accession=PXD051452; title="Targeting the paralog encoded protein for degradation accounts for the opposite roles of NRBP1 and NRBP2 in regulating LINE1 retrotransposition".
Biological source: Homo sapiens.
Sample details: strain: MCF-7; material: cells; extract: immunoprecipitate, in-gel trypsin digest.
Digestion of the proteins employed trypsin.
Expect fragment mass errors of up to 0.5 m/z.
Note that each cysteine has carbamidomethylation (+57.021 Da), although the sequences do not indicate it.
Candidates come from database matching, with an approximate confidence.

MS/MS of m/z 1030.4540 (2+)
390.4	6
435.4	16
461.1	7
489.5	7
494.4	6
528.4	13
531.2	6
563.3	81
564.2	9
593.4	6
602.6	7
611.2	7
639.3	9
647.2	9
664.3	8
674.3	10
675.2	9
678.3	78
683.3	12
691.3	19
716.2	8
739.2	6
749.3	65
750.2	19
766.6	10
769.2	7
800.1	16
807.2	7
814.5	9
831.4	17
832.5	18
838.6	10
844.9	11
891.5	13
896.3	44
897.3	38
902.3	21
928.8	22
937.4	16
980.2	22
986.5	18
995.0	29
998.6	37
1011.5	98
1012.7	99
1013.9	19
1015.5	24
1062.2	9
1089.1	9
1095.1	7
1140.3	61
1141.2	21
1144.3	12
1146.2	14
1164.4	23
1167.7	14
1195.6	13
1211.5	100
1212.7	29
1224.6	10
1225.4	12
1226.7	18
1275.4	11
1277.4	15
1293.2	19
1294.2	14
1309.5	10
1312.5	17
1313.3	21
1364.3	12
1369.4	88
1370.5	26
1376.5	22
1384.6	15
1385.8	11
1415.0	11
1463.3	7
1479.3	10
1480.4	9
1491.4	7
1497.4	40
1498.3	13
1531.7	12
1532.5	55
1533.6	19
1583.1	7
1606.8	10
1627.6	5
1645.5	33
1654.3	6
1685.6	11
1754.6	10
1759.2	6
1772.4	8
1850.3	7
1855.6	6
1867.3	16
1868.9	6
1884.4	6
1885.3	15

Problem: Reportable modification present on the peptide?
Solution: Yes, record dioxidation on M6.

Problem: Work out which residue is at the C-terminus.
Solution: Arginine, written R.

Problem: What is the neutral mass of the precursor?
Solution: The expression (m/z − 1.00728) × 2 evaluates to 2058.893 Da.

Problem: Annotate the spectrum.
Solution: 435.4 is y3, 563.3 is y4, 678.3 is y5, 749.3 is y6, 896.3 is y7, 1011.5 is y8, 1140.3 is y9, 1211.5 is y10, 1312.5 is y11, 1369.4 is y12, 1532.5 is y13, 1645.5 is y14, 691.3 is b6, 1164.4 is b11, 1497.4 is b14, 1772.4 is b16, 1627.6 is y14-18, 674.3 is b6-17, 831.4 is b8-18, 902.3 is b9-18, 1146.2 is b11-18, 1364.3 is b13-18, 1479.3 is b14-18, 1754.6 is b16-18, 564.2 is y4 13C, 750.2 is y6 13C, 1141.2 is y9 13C, 1212.7 is y10 13C, 1370.5 is y12 13C, 1498.3 is b14 13C, 1533.6 is y13 13C

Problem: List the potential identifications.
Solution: {"GQNDLM[Dioxidation]GTAEDFADQFLR": 0.90}